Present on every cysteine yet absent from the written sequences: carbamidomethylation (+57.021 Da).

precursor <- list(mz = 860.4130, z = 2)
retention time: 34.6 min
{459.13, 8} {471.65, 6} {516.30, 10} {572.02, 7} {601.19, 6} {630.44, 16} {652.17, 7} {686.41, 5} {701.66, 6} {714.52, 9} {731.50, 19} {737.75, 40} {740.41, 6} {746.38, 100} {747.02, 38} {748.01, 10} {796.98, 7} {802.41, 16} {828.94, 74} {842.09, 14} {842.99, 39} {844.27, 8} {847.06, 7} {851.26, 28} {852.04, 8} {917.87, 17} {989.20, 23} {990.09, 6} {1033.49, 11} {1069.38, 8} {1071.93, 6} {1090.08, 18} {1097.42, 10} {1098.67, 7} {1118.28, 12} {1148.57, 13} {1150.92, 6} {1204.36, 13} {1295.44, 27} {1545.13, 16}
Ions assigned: 459.13 = y4, 516.30 = y5 +G, 630.44 = y6 +N, 731.50 = y7 +T, 802.41 = y8 +A, 1033.49 = y10 +CA, 1148.57 = y11 +D, 1295.44 = y12 +F, 746.38 = y14^2 +PV, 989.20 = b9, 1204.36 = b11 +TN, 851.26 = p-H2O^2, 990.09 = b9 iso1
Shortlist:
1. DLPVFDCAATNGNGIR, 99%
PTMs: only the fixed ones; Molecular formula: C72H114N22O25S; Calculated monoisotopic mass: 1718.8046 Da; Precursor error: +4.0 ppm; Matched intensity: 42%; Bond coverage: 9 of 15; Source protein: Vitamin B12-dependent ribonucleotide reductase (Amuc_1970, B2UNR7); Residues: 846-861; Observed mass: 1718.811 Da; Stretches of unproven order: D1-L2, P3-V4, C7-A8, N13-R16

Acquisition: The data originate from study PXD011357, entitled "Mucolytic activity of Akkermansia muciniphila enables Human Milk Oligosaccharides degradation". Derived from Akkermansia muciniphila ATCC BAA-835. Experimental condition: strain: Muc T (ATCC BAA-835); material: cells; genotype: wild type; medium: basal medium with 0.5% purified mucin; time: 15 h. Protein cleavage by trypsin. Measured on LTQ Orbitrap (CID). Fragment tolerance: 0.5 m/z.